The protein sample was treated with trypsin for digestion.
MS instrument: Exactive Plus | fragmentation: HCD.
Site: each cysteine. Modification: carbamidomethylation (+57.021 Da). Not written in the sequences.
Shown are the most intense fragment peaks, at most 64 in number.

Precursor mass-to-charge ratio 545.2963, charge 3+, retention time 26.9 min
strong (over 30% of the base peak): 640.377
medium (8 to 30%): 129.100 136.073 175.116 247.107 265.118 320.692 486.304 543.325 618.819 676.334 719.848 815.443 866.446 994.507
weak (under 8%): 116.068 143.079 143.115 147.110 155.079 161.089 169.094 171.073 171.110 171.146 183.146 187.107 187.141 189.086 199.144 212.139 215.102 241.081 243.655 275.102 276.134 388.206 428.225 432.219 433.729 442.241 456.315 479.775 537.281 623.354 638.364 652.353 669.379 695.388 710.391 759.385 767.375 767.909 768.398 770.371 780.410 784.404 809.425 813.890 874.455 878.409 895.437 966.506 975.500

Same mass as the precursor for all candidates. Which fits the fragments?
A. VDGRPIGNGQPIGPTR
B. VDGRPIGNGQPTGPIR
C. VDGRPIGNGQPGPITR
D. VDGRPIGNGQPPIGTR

VDGRPIGNGQPGPITR (C). Matched b and y fragment ions: 14 for A, 14 for B, 16 for C and 14 for D.

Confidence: near certain
Identified fragments:
m/z 175.116: y1
m/z 187.107: a2
m/z 215.102: b2
m/z 243.655: y4²⁺
m/z 320.692: y6²⁺
m/z 428.225: b4
m/z 433.729: b9²⁺
m/z 486.304: y4
m/z 537.281: b11-H2O²⁺
m/z 543.325: y5
m/z 623.354: y6-NH3
m/z 638.364: b6
m/z 640.377: y6
m/z 695.388: b7
m/z 710.391: y14²⁺
m/z 759.385: y15-NH3²⁺
m/z 767.909: y15²⁺
m/z 809.425: b8
m/z 866.446: b9
m/z 966.506: a10
m/z 994.507: b10